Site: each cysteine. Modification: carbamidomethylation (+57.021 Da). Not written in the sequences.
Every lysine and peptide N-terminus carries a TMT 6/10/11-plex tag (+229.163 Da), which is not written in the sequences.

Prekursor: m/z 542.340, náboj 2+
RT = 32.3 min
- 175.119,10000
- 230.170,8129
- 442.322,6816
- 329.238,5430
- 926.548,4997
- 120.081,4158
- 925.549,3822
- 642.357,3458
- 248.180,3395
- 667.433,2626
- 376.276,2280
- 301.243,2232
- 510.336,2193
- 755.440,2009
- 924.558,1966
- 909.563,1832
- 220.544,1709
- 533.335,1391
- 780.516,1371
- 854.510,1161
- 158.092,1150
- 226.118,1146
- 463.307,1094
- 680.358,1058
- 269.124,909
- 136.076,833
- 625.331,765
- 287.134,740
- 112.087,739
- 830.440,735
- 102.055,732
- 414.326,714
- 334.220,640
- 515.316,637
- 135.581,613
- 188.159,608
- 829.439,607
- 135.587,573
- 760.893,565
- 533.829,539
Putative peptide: VIPQLER
Estimated probability: 99%
Elemental formula: C46[13C]4H87N12[15N]O13 | Organism: Oceanidesulfovibrio marinus | Order not fixed by the main ion series: P3-Q4
Peak annotations:
m/z 102.06: Imm-E
m/z 112.09: Imm-R-NH3
m/z 158.09: y1-NH3
m/z 175.12: y1
m/z 226.12: internal PQ
m/z 230.17: whole tag
m/z 287.13: y2-NH3
m/z 301.24: a1
m/z 329.24: b1
m/z 414.33: a2
m/z 442.32: b2
m/z 533.34: prec-H2O 2+
m/z 533.83: prec-NH3 2+
m/z 625.33: y5-NH3
m/z 642.36: y5
m/z 667.43: b4
m/z 755.44: y6
m/z 780.52: b5
m/z 909.56: b6

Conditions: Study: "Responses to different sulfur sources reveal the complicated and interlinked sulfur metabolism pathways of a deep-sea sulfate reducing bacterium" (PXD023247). The sample was taken from Oceanidesulfovibrio marinus. Experimental condition: run type: fraction series; strain: CS1; material: cells. Digest: trypsin. Setup: Q Exactive Plus, HCD.